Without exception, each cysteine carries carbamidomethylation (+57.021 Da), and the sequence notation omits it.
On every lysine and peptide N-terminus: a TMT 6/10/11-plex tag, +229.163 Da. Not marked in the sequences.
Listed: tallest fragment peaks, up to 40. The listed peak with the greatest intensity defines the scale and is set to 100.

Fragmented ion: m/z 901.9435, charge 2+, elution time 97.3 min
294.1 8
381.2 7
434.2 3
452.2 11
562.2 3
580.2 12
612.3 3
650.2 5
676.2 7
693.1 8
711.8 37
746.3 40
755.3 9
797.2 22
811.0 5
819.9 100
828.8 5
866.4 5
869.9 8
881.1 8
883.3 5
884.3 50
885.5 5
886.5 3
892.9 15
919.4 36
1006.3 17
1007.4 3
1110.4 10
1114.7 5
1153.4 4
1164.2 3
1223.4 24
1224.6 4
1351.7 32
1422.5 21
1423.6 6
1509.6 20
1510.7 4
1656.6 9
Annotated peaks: 884.3 [b6] | 919.4 [y8] | 1351.7 [b10] | 1223.4 [b9] | 797.2 [b5] | 1422.5 [b11] | 1509.6 [b12] | 1006.3 [y9] | 892.9 [precursor-H2O^2] | 580.2 [y5] | 452.2 [y4] | 1110.4 [b8] | 1656.6 [b13] | 693.1 [y6] | 294.1 [y2] | 381.2 [y3] | 676.2 [y6-NH3] | 1423.6 [b11 13C] | 866.4 [b6-H2O] | 650.2 [b4] | 1510.7 [b12 13C] | 1224.6 [b9 13C] | 1153.4 [y10] | 562.2 [y5-H2O] | 1007.4 [y9 13C]
Top candidate: FGSEFSPELQASFQ
Confidence: 0.99
PTMs: only the fixed ones; Formula: C80[13C]4H120N17[15N]O26; Precursor error: -0.1 ppm; Bond coverage: 9 of 13; Taxon: Bos taurus; Order taken from the database: F1-E4, P7-E8

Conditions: Sample source (organism): Mus musculus. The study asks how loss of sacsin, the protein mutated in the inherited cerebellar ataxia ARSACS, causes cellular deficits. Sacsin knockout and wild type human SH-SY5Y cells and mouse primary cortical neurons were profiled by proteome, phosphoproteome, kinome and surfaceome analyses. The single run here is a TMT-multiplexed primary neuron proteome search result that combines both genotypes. Protease: trypsin. These are CID spectra. Fragment masses are of low resolution, good to about 0.5 m/z.